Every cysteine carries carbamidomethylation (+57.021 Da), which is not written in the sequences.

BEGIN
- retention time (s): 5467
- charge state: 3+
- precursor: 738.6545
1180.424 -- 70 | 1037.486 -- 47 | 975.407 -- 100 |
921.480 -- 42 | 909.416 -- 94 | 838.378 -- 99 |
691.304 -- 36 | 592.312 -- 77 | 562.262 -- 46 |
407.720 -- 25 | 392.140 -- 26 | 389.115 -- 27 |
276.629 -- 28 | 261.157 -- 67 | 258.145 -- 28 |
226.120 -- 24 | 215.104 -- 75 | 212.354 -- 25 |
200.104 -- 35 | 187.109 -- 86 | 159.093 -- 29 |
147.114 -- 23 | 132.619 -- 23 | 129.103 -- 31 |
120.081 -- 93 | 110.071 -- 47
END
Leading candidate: DVLGM[Oxidation]AQDEMAQAFEDWNK [75%] or DVLGMAQDEM[Oxidation]AQAFEDWNK [25%]
Protein match: 6-phosphogluconate dehydrogenase, decarboxylating (PGD, P52209) | Location: 207-225 | Organism: Homo sapiens
Annotation for the first candidate:
- immonium F, 120.08
- y1-18, 129.10
- y1, 147.11
- immonium W, 159.09
- a2, 187.11
- int. AQ, 200.10
- b2, 215.10
- y2, 261.16
- y4, 562.26
- y5, 691.30
- y6, 838.38
- y7, 909.42
- b9, 975.41
- y8, 1037.49

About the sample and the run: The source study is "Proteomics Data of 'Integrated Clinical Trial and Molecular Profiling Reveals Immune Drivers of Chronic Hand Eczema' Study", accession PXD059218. Source organism: Homo sapiens. Sample details: material: skin. The peptides come from proteins digested with trypsin. Measured on Orbitrap Exploris 480 (HCD).